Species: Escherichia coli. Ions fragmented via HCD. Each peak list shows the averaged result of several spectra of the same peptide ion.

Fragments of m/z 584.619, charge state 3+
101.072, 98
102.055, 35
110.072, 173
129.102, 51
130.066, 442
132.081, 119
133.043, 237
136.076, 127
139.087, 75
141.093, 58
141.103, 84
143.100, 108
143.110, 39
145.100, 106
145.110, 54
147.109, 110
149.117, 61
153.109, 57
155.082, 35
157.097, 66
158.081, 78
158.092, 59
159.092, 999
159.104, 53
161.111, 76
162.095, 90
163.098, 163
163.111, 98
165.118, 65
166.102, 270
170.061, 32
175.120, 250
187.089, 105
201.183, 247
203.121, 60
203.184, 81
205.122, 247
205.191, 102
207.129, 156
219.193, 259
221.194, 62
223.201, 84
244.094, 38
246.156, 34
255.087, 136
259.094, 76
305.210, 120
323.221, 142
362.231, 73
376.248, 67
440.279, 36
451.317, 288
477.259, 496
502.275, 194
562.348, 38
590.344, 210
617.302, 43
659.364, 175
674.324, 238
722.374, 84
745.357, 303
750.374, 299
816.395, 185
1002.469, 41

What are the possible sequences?
[+304.2054]-GDLC[+57.0215]WAAGDQQAR (99%)

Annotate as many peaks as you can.
immonium Q 101.072; immonium C(cam) 133.043; y1-NH3 158.092; immonium W 159.092; y1 175.120; internal AGD 244.094; y2 246.156; intact tag 305.210; b1 362.231; b2 477.259; y4 502.275; a3 562.348; b3 590.344; y5 617.302; y6 674.324; a4 722.374; y7 745.357; b4 750.374; y8 816.395; y9 1002.469

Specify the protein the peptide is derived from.
Pyruvate dehydrogenase E1 component (aceE, P0AFG8), residues 609 to 621.

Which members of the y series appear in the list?
y1, y2, y4, y5, y6, y7, y8 and y9.

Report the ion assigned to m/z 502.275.
That's y4 at m/z 502.275, in other words the last 4 residues (QQAR), charge 1+.

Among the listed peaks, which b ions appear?
b1, b2, b3 and b4.